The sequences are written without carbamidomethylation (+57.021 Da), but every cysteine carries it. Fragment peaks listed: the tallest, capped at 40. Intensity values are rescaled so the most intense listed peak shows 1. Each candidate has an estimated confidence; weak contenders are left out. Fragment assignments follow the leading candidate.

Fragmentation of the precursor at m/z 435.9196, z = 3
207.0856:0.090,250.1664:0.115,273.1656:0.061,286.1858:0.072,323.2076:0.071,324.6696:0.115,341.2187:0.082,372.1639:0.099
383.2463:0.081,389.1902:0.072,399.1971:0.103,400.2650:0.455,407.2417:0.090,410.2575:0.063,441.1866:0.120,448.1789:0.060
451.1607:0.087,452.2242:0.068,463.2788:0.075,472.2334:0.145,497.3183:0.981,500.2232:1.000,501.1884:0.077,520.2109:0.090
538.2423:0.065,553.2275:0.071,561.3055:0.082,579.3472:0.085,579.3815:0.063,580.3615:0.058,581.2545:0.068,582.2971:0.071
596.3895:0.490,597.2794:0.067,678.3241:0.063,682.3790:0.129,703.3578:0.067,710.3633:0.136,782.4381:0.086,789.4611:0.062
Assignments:
400.2650	y3
497.3183	y4
596.3895	y5
372.1639	b3
500.2232	b4
597.2794	b5
710.3633	b6
286.1858	y2-NH3
383.2463	y3-NH3
207.0856	b2-H2O
323.2076	int PPK
Peptide call: SHFQPIVPPKR [99%]
PTMs: none
Formula: C61H96N18O14
Calculated monoisotopic mass: 1304.7353 Da
Explained intensity: 60%
Backbone bonds with an ion: 6 of 10
Species: Flavobacterium johnsoniae
Observed mass: 1304.737 Da
Order not shown by the fragments: S1-F3, P9-R11

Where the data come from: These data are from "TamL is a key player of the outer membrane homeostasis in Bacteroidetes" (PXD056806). The biological material was derived from Flavobacterium johnsoniae. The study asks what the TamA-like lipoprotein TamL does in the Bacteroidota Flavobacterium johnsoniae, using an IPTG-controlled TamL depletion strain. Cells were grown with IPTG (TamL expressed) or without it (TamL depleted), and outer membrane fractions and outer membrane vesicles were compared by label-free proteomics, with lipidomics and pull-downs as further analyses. Conditions of this sample: medium: CYE medium. Proteolytic enzyme: trypsin. Instrument used: timsTOF Pro.